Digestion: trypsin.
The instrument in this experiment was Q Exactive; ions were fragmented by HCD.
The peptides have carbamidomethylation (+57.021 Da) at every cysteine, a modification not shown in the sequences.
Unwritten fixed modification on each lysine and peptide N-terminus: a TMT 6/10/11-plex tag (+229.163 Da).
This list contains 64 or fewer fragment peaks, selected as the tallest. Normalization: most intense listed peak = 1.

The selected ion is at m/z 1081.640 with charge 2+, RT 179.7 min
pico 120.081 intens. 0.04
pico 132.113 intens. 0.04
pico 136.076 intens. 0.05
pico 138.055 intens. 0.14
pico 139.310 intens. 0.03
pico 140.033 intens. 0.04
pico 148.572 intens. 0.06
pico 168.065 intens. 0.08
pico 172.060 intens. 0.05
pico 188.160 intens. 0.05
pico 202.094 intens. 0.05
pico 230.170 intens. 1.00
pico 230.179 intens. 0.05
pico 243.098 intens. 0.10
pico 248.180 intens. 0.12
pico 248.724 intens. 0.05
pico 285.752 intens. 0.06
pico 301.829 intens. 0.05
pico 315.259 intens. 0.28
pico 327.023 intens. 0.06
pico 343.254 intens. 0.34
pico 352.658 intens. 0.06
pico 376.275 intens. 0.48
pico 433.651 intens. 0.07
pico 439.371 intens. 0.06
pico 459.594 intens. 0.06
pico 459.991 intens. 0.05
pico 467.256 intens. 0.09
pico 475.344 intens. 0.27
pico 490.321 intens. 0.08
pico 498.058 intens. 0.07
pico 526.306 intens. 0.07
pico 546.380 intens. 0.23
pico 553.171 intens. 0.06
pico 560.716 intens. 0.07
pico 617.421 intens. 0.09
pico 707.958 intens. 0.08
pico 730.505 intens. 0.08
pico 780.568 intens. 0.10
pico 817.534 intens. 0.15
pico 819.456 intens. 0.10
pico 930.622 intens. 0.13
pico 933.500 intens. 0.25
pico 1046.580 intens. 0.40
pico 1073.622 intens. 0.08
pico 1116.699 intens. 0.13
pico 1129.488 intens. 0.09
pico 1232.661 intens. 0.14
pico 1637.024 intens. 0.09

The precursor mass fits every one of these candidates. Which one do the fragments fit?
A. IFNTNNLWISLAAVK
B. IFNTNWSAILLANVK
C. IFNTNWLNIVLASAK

Candidate A. Matched b and y ions: 14 for A, 5 for B and 7 for C.

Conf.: very high
Interpreted peaks: 120.081 is imm F | 230.170 is cleaved tag | 315.259 is a1 | 343.254 is b1 | 376.275 is y1 | 475.344 is y2 | 490.321 is b2 | 546.380 is y3 | 617.421 is y4 | 730.505 is y5 | 817.534 is y6 | 819.456 is b5 | 930.622 is y7 | 933.500 is b6 | 1046.580 is b7 | 1116.699 is y8 | 1232.661 is b8